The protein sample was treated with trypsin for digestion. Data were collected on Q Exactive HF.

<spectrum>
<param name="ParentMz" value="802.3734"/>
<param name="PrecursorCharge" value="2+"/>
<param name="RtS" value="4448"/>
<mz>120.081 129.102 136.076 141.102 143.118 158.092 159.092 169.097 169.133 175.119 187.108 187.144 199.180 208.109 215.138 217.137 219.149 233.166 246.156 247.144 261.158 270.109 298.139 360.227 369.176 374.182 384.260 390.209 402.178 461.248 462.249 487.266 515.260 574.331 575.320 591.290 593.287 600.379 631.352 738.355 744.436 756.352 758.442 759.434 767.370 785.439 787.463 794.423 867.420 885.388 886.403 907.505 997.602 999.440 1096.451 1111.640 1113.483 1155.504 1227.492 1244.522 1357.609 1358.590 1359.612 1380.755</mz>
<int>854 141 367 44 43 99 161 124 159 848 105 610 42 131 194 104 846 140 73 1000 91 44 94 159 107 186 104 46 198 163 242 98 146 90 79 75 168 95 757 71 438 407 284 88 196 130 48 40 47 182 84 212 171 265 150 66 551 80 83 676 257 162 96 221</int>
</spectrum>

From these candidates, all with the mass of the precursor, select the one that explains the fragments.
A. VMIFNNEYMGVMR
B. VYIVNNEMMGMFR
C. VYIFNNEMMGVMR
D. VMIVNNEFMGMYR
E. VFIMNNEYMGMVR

VFIMNNEYMGMVR, option E. The number of matched b and y ions is 7 for A, 1 for B, 3 for C, 1 for D and 11 for E.

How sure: confident, 99%
Ion assignments: y1 = 175.119, y4 = 462.249, y5 = 593.287, y6 = 756.352, y7 = 885.388, y8 = 999.440, y9 = 1113.483, y10 = 1244.522, y11 = 1357.609, b2 = 247.144, b3 = 360.227, y1-NH3 = 158.092, y9-NH3 = 1096.451, y10-NH3 = 1227.492, a2 = 219.149, int(FI-CO) = 233.166, int(FI) = 261.158, imm. F = 120.081, imm. Y = 136.076